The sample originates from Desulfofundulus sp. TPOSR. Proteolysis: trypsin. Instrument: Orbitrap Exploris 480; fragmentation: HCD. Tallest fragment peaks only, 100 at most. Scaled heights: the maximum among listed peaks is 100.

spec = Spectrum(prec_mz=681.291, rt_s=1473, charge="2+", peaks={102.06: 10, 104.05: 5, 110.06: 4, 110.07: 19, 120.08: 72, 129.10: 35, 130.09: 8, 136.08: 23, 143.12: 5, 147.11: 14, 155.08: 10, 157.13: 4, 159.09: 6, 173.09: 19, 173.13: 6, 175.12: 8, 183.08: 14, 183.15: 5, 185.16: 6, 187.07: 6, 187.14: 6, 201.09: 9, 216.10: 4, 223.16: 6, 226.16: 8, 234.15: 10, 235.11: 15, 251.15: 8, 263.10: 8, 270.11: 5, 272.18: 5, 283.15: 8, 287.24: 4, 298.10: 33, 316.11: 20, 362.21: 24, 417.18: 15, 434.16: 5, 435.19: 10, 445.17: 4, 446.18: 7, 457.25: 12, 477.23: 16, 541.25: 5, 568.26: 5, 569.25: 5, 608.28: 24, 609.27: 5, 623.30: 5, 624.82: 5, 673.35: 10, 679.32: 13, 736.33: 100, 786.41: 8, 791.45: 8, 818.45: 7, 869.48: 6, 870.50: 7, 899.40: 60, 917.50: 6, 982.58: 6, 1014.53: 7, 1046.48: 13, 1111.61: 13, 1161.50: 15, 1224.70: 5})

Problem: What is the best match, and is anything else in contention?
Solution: EADFYGAMDGASK
Confidence: high
Competing matches: none

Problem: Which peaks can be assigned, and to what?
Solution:
a(1) 102.06
imm(M) 104.05
imm(F) 120.08
y(1)-H2O 129.10
y(1)-NH3 130.09
imm(Y) 136.08
y(1) 147.11
a(2) 173.09
b(2)-H2O 183.08
int(AD) 187.07
b(2) 201.09
int(GAS) 216.10
y(2) 234.15
int(DF-CO) 235.11
int(DF) 263.10
b(3)-H2O 298.10
b(3) 316.11
y(4) 362.21
b(4)-H2O 445.17
y(5) 477.23
y(6) 608.28
y(7) 679.32
y(8) 736.33
y(9) 899.40
y(10) 1046.48
y(11) 1161.50

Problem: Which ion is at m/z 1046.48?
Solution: The signal at m/z 1046.48 corresponds to y(10), namely the last 10 residues (FYGAMDGASK), charge 1+.

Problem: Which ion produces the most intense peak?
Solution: The annotation at m/z 736.33 is y(8), which stands for the last 8 residues (GAMDGASK), charge 1+.

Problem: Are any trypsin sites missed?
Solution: No site was missed.